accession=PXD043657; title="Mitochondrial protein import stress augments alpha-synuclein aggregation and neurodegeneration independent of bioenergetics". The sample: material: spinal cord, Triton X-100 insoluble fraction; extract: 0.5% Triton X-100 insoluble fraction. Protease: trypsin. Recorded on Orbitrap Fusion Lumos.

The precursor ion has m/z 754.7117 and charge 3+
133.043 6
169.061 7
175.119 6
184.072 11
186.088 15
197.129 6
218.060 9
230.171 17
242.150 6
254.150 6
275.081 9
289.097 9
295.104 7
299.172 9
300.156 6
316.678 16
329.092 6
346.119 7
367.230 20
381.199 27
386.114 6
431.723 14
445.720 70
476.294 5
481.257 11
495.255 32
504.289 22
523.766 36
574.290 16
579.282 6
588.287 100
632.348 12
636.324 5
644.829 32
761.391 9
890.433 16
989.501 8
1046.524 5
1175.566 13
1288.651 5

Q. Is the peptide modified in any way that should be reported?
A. Yes. What should be reported: a TMT 6/10/11-plex tag on the N-terminus and carbamidomethylation on C16.

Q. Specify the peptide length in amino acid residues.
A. The peptide is 19 residues long.

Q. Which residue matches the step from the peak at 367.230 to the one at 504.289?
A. Delta = 137.059; match: histidine (H) (residue mass 137.059).

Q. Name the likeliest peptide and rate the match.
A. [TMT6plex]-HHQEEVGELLGQIQGC[Carbamidomethyl]GAA (secure)

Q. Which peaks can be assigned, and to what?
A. {"immonium C(cam)": 133.043, "internal GQ": 186.088, "internal GC[Carbamidomethyl]": 218.060, "whole tag": 230.171, "internal QI": 242.150, "internal GC[Carbamidomethyl]G": 275.081, "internal C[Carbamidomethyl]GA": 289.097, "internal LGQ": 299.172, "internal GEL": 300.156, "b_3^2": 316.678, "internal QGC[Carbamidomethyl]": 346.119, "b_1": 367.230, "b_4^2": 381.199, "b_5^2": 445.720, "a_2": 476.294, "b_6^2": 495.255, "b_2": 504.289, "b_7^2": 523.766, "b_8-H2O^2": 579.282, "b_8^2": 588.287, "b_3": 632.348, "b_9^2": 644.829, "b_4": 761.391, "b_5": 890.433, "b_6": 989.501, "b_7": 1046.524, "b_8": 1175.566, "b_9": 1288.651}

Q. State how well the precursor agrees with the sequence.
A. Theory gives m/z 754.7093; the error is then +3.1 ppm.

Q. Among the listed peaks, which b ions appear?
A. b1, b2, b3, b4, b5, b6, b7, b8 and b9.